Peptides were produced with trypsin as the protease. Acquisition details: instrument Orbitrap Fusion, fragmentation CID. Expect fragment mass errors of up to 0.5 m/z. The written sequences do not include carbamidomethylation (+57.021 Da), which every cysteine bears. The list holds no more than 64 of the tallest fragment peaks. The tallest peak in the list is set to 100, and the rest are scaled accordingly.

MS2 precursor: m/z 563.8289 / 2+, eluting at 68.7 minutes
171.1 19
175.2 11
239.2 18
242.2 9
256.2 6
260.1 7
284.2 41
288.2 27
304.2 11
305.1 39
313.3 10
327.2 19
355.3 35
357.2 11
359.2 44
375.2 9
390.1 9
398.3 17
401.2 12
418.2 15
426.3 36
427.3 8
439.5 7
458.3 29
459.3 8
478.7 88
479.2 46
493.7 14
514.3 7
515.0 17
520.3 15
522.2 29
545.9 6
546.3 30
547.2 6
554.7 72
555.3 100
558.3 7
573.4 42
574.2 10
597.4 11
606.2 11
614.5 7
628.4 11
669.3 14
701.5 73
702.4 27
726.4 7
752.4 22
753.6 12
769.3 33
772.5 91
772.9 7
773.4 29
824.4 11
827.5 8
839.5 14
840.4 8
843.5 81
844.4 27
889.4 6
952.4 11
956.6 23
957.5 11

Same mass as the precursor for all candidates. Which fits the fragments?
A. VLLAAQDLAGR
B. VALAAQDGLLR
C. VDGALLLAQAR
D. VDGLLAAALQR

The answer is B. Looking at matched b and y ions, we get 5 for A, 20 for B, 5 for C and 5 for D.

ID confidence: very strong, 99%
Identified fragments: b2 at 171.1, y1 at 175.2, a3 at 256.2, b3 at 284.2, y2 at 288.2, a4 at 327.2, b4 at 355.3, y3 at 401.2, b5 at 426.3, b5 isotope at 427.3, y4 at 458.3, y4 isotope at 459.3, y9++ at 478.7, y10++ at 514.3, precursor-H2O++ at 554.7, y5 at 573.4, y5 isotope at 574.2, b7 at 669.3, y6 at 701.5, y6 isotope at 702.4, b8 at 726.4, y7 at 772.5, b9 at 839.5, b9 isotope at 840.4, y8 at 843.5, y8 isotope at 844.4, y9 at 956.6, y9 isotope at 957.5